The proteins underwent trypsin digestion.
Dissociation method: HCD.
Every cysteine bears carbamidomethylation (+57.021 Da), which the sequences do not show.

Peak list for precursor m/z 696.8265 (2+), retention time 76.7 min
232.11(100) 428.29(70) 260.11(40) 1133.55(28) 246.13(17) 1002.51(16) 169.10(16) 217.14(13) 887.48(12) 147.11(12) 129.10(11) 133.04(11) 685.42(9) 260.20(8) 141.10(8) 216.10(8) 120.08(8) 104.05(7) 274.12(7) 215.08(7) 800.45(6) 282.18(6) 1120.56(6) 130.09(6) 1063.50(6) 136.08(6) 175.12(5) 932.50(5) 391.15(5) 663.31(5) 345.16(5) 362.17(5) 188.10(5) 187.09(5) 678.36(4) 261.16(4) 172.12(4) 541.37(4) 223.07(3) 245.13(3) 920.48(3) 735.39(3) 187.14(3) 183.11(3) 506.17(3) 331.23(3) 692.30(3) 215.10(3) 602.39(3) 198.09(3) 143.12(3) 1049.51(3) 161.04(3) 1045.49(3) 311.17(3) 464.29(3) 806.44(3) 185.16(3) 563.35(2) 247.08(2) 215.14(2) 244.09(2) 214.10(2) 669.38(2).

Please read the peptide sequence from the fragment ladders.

The precursor, m/z 696.8265 with charge state 2+, has neutral mass 1391.638 Da.

We read the y series from the C-terminus, starting from water plus a proton (19.018):
y1 147.11: +128.09 = K
y2 260.20: +113.09 = L/I
y3 331.23: +71.03 = A
y4 428.29: +97.06 = P
y5 541.37: +113.08 = L/I
y7 685.42: +144.05 = a gap that could be G + S
y8 800.45: +115.03 = D
y9 887.48: +87.03 = S
y10 1002.51: +115.03 = D
y11 1133.55: +131.04 = M
From the final y ion to the full peptide (MH+): 259.10 = a gap that could be C(+57.02) + V, or M + Q

From the N-terminus, the b series, with one proton (1.007) as its origin:
b2 260.11: +259.10 = a gap that could be C(+57.02) + V, or M + Q
b3 391.15: +131.04 = M
b4 506.17: +115.02 = D

Combined: (259.10 Da)MDSD(144.05 Da)LPALK. These steps give only the mass of each gap. L stands for leucine or isoleucine, which have the same mass.

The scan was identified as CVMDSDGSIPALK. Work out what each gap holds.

C[+57.0215]V accounts for the 259.10 gap (calc. 259.099).
GS accounts for the 144.05 gap (calc. 144.053).
Total: 1391.642 Da calculated, 1391.638 Da from the precursor.

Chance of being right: 0.99
Labelled peaks: 104.05 imm(M), 129.10 y1-H2O, 130.09 y1-NH3, 133.04 a1, 141.10 internal PA-CO, 147.11 y1, 169.10 internal PA, 232.11 a2, 247.08 internal MD, 260.11 b2, 260.20 y2, 282.18 internal IPA, 331.23 y3, 391.15 b3, 428.29 y4, 506.17 b4, 541.37 y5, 685.42 y7, 800.45 y8, 887.48 y9, 1002.51 y10, 1133.55 y11